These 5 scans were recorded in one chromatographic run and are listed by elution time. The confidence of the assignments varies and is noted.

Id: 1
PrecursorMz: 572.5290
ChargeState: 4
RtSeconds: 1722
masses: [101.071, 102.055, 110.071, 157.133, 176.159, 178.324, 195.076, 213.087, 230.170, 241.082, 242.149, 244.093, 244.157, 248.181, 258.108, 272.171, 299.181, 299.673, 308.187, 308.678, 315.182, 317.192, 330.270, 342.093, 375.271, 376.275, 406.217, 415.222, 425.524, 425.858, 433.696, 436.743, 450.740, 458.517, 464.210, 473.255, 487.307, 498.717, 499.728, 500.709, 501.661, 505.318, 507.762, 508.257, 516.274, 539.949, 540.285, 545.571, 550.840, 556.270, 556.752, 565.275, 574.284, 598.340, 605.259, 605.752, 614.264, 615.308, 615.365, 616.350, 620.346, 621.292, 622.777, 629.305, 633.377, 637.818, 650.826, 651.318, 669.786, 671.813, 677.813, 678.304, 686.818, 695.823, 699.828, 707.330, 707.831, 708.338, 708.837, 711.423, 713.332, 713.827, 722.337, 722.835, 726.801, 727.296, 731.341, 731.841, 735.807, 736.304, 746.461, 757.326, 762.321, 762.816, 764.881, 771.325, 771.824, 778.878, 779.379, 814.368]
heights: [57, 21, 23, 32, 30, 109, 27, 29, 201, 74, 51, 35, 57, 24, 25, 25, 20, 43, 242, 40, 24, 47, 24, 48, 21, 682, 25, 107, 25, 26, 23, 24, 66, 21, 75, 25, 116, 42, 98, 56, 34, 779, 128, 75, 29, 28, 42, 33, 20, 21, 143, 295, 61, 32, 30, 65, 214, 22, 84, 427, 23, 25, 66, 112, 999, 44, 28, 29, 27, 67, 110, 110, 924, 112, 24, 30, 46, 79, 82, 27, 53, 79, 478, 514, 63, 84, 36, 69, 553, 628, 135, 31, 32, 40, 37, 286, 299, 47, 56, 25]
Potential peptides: {"(tmt)-S(ph)SSRAEANDQDAIQEK(tmt)": "65%", "(tmt)-SS(ph)SRAEANDQDAIQEK(tmt)": "20%", "(tmt)-SSS(ph)RAEANDQDAIQEK(tmt)": "15%"}
These differ only in where the modification sits.
Source protein: Myotilin (Myot, Q9JIF9)
Residues: 229-244
Species: Mus musculus
Peaks accounted for, taking the likeliest candidate:
immonium Q 101.071
immonium E 102.055
cleaved tag 230.170
internal-IQ 242.149
internal-DQ 244.093
y2-H2O++ 244.157
internal-QE 258.108
y3-H2O++ 308.187
y3-NH3++ 308.678
b4-H3PO4++ 315.182
y3++ 317.192
y1 376.275
b6-H3PO4++ 415.222
b7-H3PO4++ 450.740
b6++ 464.210
b3-H3PO4 473.255
y2-H2O 487.307
b7++ 499.728
y2 505.318
b8-H3PO4++ 507.762
b8++ 556.752
b9-H3PO4++ 565.275
b9-H2O++ 605.259
b9-NH3++ 605.752
b9++ 614.264
y3-H2O 615.365
y3-NH3 616.350
b10-H3PO4++ 629.305
y3 633.377
b10-NH3++ 669.786
b11-H3PO4++ 686.818
b12-H3PO4++ 722.337
b12-H3PO4++ iso1 722.835
b11-H2O++ 726.801
b11-NH3++ 727.296
b11++ 735.807
b11++ iso1 736.304
y4 746.461
b12-H2O++ 762.321
b12-NH3++ 762.816
b12++ 771.325
b12++ iso1 771.824
b13-H3PO4++ 778.878
b13-H3PO4++ iso1 779.379

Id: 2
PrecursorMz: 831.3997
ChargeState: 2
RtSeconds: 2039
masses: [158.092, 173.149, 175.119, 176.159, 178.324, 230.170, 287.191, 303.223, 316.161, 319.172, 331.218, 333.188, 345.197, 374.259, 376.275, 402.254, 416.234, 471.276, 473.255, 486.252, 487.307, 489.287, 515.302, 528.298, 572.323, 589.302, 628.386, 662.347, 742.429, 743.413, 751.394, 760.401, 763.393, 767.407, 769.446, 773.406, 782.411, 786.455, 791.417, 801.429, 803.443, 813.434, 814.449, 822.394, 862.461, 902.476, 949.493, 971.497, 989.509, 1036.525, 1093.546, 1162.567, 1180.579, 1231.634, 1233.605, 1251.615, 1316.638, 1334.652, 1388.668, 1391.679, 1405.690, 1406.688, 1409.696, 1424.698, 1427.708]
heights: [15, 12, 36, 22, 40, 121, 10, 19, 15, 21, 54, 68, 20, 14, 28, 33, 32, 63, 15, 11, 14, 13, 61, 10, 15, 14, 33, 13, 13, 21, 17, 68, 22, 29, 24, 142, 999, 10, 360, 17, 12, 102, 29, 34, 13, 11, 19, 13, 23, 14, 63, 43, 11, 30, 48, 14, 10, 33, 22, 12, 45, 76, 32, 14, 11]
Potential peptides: {"(tmt)-TAS(ph)GSSVTSLEGTR": "98%"}
Precursor mass error: -1.4 ppm
Backbone bonds with an ion: 10 of 13
Source protein: Protein NDRG1 (Ndrg1, Q62433)
Residues: 328-341
Species: Mus musculus
Stretches of unproven order: S9-E11, G12-T13
Peaks accounted for:
y1-NH3 158.092
y1 175.119
cleaved tag 230.170
a1 303.223
y3-NH3 316.161
b1 331.218
y3 333.188
a2 374.259
b2 402.254
b3-H3PO4 471.276
b4-H3PO4 528.298
y6 662.347
y7 763.393
prec-H3PO4++ 782.411
b7-H3PO4 801.429
prec-H2O++ 822.394
y8 862.461
b8-H3PO4 902.476
y9 949.493
b9-H3PO4 989.509
y10 1036.525
y11 1093.546
y12-H3PO4 1162.567
b11-H3PO4 1231.634
y13-H3PO4 1233.605

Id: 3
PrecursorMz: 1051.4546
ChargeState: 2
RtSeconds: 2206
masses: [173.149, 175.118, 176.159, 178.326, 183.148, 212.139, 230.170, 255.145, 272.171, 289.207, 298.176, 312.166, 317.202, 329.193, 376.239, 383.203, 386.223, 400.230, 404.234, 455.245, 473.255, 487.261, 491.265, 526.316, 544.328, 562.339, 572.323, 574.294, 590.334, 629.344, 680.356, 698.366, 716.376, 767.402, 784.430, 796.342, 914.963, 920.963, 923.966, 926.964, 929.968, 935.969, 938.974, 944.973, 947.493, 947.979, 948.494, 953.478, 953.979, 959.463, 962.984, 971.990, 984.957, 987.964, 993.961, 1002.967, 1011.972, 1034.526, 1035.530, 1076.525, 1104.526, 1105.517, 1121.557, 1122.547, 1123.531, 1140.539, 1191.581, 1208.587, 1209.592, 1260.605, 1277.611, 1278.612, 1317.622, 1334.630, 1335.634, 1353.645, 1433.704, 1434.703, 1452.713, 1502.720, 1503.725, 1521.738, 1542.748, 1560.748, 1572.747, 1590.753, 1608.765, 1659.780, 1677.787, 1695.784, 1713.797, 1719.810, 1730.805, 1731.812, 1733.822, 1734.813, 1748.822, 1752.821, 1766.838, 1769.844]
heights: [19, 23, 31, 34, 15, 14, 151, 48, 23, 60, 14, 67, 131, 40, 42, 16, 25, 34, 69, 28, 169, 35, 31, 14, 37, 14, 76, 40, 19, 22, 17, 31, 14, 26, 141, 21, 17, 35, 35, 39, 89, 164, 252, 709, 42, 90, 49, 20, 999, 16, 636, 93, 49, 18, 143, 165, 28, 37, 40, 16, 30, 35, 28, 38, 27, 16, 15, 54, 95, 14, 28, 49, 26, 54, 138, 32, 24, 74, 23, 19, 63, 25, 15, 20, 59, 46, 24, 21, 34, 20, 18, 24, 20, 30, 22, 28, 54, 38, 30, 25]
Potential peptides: {"(tmt)-SSS(ph)VGS(ph)SSSYPISSAGPR": "85%", "(tmt)-SSS(ph)VGSS(ph)SSYPISSAGPR": "10%"}
These differ only in where the modification sits.
Precursor mass error: -1.1 ppm
Backbone bonds with an ion: 13 of 17
Source protein: Plectin (Plec, Q9QXS1)
Residues: 4391-4408
Species: Mus musculus
Stretches of unproven order: S3-S6, P11-I12
Peaks accounted for, taking the likeliest candidate:
y1 175.118
cleaved tag 230.170
y2-NH3 255.145
y2 272.171
a1 289.207
internal-PIS 298.176
y3-NH3 312.166
b1 317.202
y3 329.193
a2 376.239
y4-NH3 383.203
b2-H2O 386.223
y4 400.230
b2 404.234
b3-H3PO4 473.255
y5 487.261
b4-H3PO4 572.323
y6 574.294
b5-H3PO4 629.344
y8-NH3 767.402
y8 784.430
b6-H3PO4 796.342
y9 947.493
y9 iso1 948.494
y10 1034.526
y10 iso1 1035.530
y11-NH3 1104.526
y11 1121.557
y12 1208.587
y13-H3PO4 1277.611
y14-H3PO4 1334.630
y15-H3PO4 1433.704

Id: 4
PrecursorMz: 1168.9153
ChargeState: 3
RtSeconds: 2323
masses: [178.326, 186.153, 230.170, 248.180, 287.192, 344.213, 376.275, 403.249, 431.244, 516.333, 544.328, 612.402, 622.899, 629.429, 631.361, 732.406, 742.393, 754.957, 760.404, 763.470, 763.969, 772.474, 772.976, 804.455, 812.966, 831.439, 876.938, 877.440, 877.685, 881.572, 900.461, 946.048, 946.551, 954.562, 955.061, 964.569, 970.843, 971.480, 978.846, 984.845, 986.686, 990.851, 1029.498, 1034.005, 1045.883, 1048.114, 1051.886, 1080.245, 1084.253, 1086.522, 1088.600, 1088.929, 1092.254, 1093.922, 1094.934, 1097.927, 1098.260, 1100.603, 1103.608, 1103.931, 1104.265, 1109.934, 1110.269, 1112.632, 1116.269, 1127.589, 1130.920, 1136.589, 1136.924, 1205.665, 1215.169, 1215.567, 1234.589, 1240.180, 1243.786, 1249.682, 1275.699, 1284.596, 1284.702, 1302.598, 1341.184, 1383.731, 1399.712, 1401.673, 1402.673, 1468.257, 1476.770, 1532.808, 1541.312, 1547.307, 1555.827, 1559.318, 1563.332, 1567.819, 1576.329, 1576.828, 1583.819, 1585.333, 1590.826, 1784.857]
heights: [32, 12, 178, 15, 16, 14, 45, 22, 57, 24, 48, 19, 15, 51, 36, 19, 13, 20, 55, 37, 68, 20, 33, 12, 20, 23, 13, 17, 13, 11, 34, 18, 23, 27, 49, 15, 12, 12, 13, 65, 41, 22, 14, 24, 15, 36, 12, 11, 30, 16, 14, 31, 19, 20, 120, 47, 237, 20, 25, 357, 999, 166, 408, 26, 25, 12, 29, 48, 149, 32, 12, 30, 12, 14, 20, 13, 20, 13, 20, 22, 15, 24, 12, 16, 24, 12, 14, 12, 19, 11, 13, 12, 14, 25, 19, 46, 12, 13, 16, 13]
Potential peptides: {"(tmt)-GGSISEAS(ph)GEESVPLGDRGS(ph)QEK(tmt)PRK(tmt)": "75%", "(tmt)-GGSISEASGEES(ph)VPLGDRGS(ph)QEK(tmt)PRK(tmt)": "15%"}
These differ only in where the modification sits.
Source protein: Junctional sarcoplasmic reticulum protein 1 (Jsrp1, Q3MI48)
Residues: 221-246
Species: Mus musculus
Peaks accounted for, taking the likeliest candidate:
cleaved tag 230.170
b1 287.192
b2 344.213
y1 376.275
a3 403.249
b3 431.244
a4 516.333
b4 544.328
y3-NH3 612.402
y3 629.429
b5 631.361
a6 732.406
b6-H2O 742.393
b6 760.404
y9-H3PO4++ 763.470
y9-H3PO4++ iso1 763.969
b7 831.439
b8-H3PO4 900.461
y13-H3PO4++ 954.562
y13-H3PO4++ iso1 955.061
y4 986.686
b10-H3PO4 1086.522
b11-H3PO4 1215.567
y6 1243.786
b12-H3PO4 1302.598
b13-H3PO4 1401.673
b13-H3PO4 iso1 1402.673

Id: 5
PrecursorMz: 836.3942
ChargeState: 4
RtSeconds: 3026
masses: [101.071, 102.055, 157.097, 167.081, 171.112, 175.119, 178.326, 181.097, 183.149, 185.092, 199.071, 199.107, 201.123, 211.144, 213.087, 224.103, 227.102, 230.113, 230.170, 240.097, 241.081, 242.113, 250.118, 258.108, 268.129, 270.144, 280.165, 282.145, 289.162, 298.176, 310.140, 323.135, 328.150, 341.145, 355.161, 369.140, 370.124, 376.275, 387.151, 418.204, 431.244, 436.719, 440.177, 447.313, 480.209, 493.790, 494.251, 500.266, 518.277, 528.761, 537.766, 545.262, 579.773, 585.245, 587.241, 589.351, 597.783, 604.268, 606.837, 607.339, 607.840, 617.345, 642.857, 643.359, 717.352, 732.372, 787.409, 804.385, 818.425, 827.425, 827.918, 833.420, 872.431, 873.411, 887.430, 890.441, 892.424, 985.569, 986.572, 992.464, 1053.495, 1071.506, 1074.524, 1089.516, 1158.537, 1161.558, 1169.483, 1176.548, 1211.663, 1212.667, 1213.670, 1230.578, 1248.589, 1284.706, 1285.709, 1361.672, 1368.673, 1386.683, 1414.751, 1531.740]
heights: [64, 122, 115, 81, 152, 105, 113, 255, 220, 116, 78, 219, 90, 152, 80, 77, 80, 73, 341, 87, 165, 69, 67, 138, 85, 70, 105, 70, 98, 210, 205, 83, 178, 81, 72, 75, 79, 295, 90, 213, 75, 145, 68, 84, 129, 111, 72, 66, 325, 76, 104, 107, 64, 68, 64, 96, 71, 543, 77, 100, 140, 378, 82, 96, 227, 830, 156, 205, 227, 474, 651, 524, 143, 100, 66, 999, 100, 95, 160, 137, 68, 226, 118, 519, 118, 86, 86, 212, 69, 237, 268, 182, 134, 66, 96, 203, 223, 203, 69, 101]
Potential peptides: {"(tmt)-SNSVDTGPSSSLST(ph)PTEPLSPTSSLGEERN": "45%", "(tmt)-SNSVDTGPSSSLS(ph)TPTEPLSPTSSLGEERN": "20%", "(tmt)-SNSVDTGPSSSLSTPTEPLS(ph)PTSSLGEERN": "20%", "(tmt)-SNSVDTGPSSSLSTPT(ph)EPLSPTSSLGEERN": "10%"}
These differ only in where the modification sits.
Source protein: Glycogen [starch] synthase, muscle (Gys1, Q9Z1E4)
Residues: 709-738
Species: Mus musculus
Peaks accounted for, taking the likeliest candidate:
immonium E 102.055
internal-PS-CO 157.097
internal-PS-H2O 167.081
internal-LG 171.112
internal-PT-H2O 181.097
internal-PL-CO 183.149
internal-PS 185.092
internal-PT 199.107
internal-SL 201.123
internal-PL 211.144
internal-GPS-H2O 224.103
internal-EP 227.102
cleaved tag 230.170
internal-GPS 242.113
internal-PLS-H2O 280.165
y2 289.162
internal-PLS 298.176
internal-PTE-H2O 310.140
internal-PTE 328.150
y3 418.204
b2 431.244
b3-H2O 500.266
b3 518.277
y10++ 545.262
y11-H2O++ 579.773
y5-NH3 587.241
a4 589.351
y5 604.268
b4 617.345
y6 717.352
b5 732.372
y7 804.385
b6 833.420
b7-H2O 872.431
b7-NH3 873.411
b7 890.441
y9 992.464
y10-H2O 1071.506
b9 1074.524
y10 1089.516
y11-H2O 1158.537
b10 1161.558
y11 1176.548
b11-H2O 1230.578
b11 1248.589
b12 1361.672
y13-H2O 1368.673
y13 1386.683
b14-H3PO4 1531.740

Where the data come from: Organism(s): Mus musculus. Conditions of this sample: strain: C57BL/6J; material: quadriceps muscle; extract: TiO2 phosphopeptide enrichment (acetyl-lysine flow-through); sex: female; mixed groups: young, aged, aged + Corylin, pooled reference. Enzymatic digestion was performed using trypsin. Mass spectrometer used: Orbitrap Fusion Lumos.